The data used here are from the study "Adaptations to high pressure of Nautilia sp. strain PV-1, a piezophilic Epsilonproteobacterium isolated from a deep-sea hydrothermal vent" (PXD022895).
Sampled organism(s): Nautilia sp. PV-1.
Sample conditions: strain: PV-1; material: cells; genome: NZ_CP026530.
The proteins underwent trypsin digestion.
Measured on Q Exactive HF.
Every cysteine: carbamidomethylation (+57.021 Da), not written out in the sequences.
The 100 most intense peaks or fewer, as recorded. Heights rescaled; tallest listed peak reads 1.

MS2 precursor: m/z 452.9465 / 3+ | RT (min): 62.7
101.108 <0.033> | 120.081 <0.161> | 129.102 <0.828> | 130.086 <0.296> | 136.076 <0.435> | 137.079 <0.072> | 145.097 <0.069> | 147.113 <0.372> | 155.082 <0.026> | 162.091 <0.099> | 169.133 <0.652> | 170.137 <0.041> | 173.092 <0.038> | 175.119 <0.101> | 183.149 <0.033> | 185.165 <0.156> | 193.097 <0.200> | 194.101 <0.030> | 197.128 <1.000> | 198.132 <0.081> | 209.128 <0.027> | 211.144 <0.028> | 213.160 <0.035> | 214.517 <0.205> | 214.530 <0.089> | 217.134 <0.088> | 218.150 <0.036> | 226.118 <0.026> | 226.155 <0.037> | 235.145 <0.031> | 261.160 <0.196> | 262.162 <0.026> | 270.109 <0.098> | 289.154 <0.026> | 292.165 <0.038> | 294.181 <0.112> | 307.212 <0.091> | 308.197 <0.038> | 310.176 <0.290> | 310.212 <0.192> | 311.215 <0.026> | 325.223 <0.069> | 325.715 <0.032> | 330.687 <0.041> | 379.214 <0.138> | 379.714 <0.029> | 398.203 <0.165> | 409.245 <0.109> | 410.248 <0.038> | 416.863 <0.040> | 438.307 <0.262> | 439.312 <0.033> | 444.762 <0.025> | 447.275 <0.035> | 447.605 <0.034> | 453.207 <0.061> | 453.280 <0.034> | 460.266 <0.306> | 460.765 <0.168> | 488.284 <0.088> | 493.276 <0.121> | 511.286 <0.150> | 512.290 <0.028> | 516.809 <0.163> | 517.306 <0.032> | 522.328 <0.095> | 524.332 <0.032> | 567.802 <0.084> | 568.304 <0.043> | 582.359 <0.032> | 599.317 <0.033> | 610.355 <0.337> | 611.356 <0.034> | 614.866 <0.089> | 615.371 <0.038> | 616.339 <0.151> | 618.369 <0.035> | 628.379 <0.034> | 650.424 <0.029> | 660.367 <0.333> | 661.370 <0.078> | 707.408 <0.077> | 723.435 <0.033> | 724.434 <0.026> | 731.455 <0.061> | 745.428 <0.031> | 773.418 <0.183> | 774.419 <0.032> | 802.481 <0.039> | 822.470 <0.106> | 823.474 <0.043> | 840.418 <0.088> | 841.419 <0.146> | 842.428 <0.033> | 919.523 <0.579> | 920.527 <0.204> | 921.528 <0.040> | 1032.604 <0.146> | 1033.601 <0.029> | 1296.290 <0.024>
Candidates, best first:
#1 KPVLPGDKLVYK, probability 99%
Precursor error: -0.0 ppm; Bonds covered: 10 of 11; Protein: 3-hydroxyacyl-[acyl-carrier-protein] dehydratase FabZ (fabZ, B9L771); Protein positions: 99-110; Precursor neutral mass: 1355.818 Da; Order not shown by the fragments: G6-D7
Explained peaks: 129.102: y1-H2O, 919.523: y8, 136.076: Y immonium, 147.113: y1, 610.355: internal PGDKLV, 460.266: y8^2, 130.086: y1-NH3, 310.176: y2, 438.307: b4, 920.527: y8+i, 310.212: internal PVL, 460.765: y8^2+i, 398.203: internal PGDK, 516.809: y9^2, 511.286: internal PGDKL, 1032.604: y9, 409.245: y3, 822.470: y7, 270.109: internal PGD, 522.328: y4, 307.212: b3-H2O, 614.866: y11^2, 707.408: b7, 137.079: Y immonium+i, 325.223: b3, 823.474: y7+i, 921.528: y8+2i, 292.165: y2-H2O, 308.197: b3-NH3, 615.371: y11^2+i, 410.248: y11^3, 226.155: b2, 447.275: precursor-NH3^3, 447.605: precursor-NH3^3+i, 611.356: internal PGDKLV+i, 101.108: a1, 439.312: b4+i, 325.715: y5^2, 524.332: b10^2, 517.306: y9^2+i, 1033.601: y9+i, 650.424: y5, 512.290: internal PGDKL+i, 211.144: b4-NH3^2, 209.128: b2-NH3, 311.215: internal PVL+i